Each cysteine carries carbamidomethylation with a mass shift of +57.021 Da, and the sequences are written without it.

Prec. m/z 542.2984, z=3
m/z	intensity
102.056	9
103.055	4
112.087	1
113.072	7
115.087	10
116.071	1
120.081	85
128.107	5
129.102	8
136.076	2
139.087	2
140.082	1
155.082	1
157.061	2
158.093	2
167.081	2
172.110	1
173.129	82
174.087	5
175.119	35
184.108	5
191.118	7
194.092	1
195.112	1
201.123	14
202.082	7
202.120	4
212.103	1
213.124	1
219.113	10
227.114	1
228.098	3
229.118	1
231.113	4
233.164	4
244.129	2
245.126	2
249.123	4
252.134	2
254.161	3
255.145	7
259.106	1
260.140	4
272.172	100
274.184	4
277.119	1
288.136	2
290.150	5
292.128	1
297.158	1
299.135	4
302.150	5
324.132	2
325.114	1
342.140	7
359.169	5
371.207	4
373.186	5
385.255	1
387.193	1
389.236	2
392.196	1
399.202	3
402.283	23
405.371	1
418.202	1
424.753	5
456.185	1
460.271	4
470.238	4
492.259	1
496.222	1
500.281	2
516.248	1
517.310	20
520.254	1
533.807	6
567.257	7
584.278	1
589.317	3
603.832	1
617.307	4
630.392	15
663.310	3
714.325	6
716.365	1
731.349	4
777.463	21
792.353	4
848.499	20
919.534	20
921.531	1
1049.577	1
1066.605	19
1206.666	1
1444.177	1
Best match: SLNSR[+0.9840]FAAFIDKVR, probability 95%
Modifications: citrullination on R5 | Calculated mass: 1623.8733 Da | Observed mass: 1623.873 Da
Ions assigned: 175.119 = y1+; 274.184 = y2+; 402.283 = y3+; 517.310 = y4+; 630.392 = y5+; 777.463 = y6+; 389.236 = y6++; 848.499 = y7+; 424.753 = y7++; 919.534 = y8+; 460.271 = y8++; 1066.605 = y9+; 533.807 = y9++; 201.123 = b2+; 158.093 = y1-NH3+; 385.255 = y3-NH3+; 500.281 = y4-NH3+; 1049.577 = y9-NH3+; 1206.666 = y10-NH3+; 603.832 = y10-NH3++; 297.158 = b3-H2O+; 173.129 = a2+; 174.087 = int(NS-CO); 191.118 = int(FA-CO); 202.082 = int(NS); 219.113 = int(FA); 227.114 = int(SR[+0.9840]-H2O); 229.118 = int(ID); 244.129 = int(DK); 245.126 = int(SR[+0.9840]); 290.150 = int(FAA); 359.169 = int(NSR[+0.9840]); 392.196 = int(SR[+0.9840]F); 112.087 = imm R-NH3; 120.081 = imm F

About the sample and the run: Taxonomy: Homo sapiens. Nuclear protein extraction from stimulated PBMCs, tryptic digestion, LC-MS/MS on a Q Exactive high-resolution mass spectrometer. Experimental condition: material: peripheral blood mononuclear cells; treatment: inflammatory stimulation; extract: nuclear proteins; method: Q Exactive LC-MS/MS. Digested with trypsin. Ions fragmented via HCD.